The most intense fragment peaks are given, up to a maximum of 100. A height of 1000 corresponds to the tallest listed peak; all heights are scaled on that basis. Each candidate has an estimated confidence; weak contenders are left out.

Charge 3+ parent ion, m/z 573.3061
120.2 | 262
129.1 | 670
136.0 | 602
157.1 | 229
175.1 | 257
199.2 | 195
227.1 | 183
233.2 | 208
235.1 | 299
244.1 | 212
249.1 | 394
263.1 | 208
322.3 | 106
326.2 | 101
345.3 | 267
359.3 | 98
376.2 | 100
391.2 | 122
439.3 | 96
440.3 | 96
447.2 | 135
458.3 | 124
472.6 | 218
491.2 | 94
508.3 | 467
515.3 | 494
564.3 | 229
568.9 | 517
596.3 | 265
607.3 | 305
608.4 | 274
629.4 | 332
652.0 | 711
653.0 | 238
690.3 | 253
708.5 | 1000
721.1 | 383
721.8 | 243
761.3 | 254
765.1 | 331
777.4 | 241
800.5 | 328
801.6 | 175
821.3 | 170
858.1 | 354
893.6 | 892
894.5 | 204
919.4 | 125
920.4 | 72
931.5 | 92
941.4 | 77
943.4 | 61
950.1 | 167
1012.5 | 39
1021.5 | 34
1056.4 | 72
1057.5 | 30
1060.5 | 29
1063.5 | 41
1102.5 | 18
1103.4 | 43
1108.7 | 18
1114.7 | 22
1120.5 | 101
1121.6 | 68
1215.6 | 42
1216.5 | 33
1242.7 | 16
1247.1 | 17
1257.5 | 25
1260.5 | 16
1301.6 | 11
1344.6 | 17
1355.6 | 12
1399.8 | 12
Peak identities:
mz,ion
175.1,y1 +R
345.3,y3 +GL
458.3,y4 +I
515.3,y5 +G
777.4,y7 +N[Deamidated]F
1063.5,y10 +TNA
1120.5,y11 +G
1257.5,y12 +H
629.4,y12++
721.1,y14++ +AI
941.4,b9
1056.4,b10 +N[Deamidated]
1260.5,b12 +FG
157.1,y1-H2O
440.3,y4-H2O
1103.4,y11-NH3
249.1,a2
120.2,F immonium
136.0,Y immonium
1057.5,b10 isotope
1121.6,y11 isotope
Top hit: LYAIHGTNAN[Deamidated]FGIGLR
How sure: confident, 98%
Calculated mass: 1716.8948 Da
Error: +1.0 ppm
Matched intensity: 27%
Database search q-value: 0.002
Residues whose order the peaks leave open: L1-Y2, A3-I4, T7-A9, G14-L15

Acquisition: The sample was digested using trypsin. The mass spectrometer used was Orbitrap Fusion, with HCD as the fragmentation method. Expect fragment mass errors of up to 0.5 m/z.